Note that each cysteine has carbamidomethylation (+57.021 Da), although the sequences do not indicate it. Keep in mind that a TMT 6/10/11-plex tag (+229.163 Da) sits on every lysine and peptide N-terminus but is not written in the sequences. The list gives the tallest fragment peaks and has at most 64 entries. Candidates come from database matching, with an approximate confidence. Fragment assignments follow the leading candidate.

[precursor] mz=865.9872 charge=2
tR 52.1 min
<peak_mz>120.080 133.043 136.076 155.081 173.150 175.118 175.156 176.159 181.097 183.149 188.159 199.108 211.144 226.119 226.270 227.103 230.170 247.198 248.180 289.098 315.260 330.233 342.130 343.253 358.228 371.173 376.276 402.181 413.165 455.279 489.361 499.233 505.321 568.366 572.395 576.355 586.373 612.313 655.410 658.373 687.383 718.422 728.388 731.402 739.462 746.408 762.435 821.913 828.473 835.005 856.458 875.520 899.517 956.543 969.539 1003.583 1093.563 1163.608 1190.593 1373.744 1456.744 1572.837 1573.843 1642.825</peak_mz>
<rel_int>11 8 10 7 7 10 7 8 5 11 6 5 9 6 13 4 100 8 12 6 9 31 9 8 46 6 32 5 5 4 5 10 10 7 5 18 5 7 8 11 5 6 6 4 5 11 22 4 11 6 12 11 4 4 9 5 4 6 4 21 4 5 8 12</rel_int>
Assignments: {"y1 +K": 376.276, "y2 +E": 505.321, "y3 +A": 576.355, "y4 +W": 762.435, "y5 +L": 875.520, "y6 +Q": 1003.583, "y7 +C": 1163.608, "y9 +PL": 1373.744, "y9++": 687.383, "b1 +Q": 358.228, "b2 +P": 455.279, "b3 +L": 568.366, "b5 +CQ": 856.458, "b6 +L": 969.539, "a1": 330.233, "PLC internal": 371.173, "LCQ internal": 402.181, "PLCQ internal": 499.233, "PLCQL internal": 612.313, "Imm-C(cam)": 133.043, "cleaved tag": 230.170}
Possible identities: {"QPLCQLWAEK": 0.99}
Formula: C73[13C]8H129N17[15N]2O20S
Precursor error: +0.4 ppm
Backbone bonds with an ion: 9 of 9
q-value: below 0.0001
Protein match: Solute carrier organic anion transporter family member 4A1 (SLCO4A1, Q96BD0)
Protein positions: 57-66
Measured neutral mass: 1729.960 Da
Order not shown by the fragments: none

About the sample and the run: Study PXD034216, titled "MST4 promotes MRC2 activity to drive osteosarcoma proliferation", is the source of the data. Species: Homo sapiens. The sample: strain: SaOS-2; material: osteosarcoma cells; tmt mix: MST4 overexpression and empty vector control, three replicates each. Cleaved with trypsin. Instrument: Orbitrap Fusion; fragmentation: HCD.